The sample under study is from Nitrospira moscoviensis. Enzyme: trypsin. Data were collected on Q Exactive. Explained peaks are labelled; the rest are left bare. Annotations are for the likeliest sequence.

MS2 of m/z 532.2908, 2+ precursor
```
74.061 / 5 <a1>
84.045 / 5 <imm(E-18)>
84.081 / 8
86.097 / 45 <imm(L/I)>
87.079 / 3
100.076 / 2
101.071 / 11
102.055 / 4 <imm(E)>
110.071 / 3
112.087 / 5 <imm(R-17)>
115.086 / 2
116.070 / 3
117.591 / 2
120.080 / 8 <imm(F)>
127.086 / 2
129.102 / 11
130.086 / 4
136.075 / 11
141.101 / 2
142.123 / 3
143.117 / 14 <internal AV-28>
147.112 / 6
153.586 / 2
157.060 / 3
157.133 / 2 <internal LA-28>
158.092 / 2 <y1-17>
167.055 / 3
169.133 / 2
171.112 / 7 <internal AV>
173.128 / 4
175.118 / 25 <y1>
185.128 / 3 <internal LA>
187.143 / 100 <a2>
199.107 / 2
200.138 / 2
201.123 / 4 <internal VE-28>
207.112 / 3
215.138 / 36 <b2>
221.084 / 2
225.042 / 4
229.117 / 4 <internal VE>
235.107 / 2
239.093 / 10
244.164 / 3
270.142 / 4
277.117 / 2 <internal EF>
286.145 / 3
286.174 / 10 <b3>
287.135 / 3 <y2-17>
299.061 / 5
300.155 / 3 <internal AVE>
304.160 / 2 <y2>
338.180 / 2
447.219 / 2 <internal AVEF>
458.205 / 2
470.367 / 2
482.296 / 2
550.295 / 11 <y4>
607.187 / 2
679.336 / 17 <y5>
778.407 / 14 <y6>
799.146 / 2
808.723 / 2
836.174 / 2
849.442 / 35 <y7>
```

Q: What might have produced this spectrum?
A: TLAVEFVER
Estimated confidence: high

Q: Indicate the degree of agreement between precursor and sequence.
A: Calculated m/z 532.2928 implies an error of -3.7 ppm.

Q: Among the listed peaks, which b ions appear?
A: b2 and b3.

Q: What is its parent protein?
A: Riboflavin biosynthesis protein (ribF, A0A0K2GC60), residues 269 to 277.